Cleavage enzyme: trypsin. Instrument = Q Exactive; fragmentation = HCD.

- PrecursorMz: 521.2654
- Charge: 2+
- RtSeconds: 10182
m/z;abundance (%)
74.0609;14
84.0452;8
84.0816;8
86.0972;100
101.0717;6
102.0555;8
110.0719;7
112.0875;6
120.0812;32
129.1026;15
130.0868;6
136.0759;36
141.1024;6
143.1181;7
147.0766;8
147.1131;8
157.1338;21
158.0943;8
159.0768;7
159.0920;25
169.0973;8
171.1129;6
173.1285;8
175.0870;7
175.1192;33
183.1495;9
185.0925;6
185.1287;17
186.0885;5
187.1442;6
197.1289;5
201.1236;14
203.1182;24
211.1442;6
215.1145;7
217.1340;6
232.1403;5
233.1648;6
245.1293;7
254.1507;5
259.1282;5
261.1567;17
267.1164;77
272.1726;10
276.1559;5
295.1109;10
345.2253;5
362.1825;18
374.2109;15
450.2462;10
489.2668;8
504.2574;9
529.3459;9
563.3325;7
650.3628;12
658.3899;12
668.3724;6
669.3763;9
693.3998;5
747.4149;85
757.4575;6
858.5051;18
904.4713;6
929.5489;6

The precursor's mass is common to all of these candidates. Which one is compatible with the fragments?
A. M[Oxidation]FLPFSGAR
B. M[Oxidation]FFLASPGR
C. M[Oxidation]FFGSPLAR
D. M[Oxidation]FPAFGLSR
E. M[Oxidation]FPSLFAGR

Option: E; peptide: M[Oxidation]FPSLFAGR. Totals of matched b and y ions: 4 for A, 5 for B, 4 for C, 5 for D and 8 for E.

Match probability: 99%
Fragment matches:
86.0972	imm L/I
112.0875	imm R-NH3
120.0812	imm F
158.0943	y1-NH3
173.1285	internal SL-CO
175.1192	y1
185.0925	internal PS
201.1236	internal SL
215.1145	y2-NH3
217.1340	internal FP-CO
232.1403	y2
245.1293	internal FP
267.1164	a2
295.1109	b2
374.2109	y7(2+)
450.2462	y4
489.2668	p-CH4SO(2+)
563.3325	y5
650.3628	y6
747.4149	y7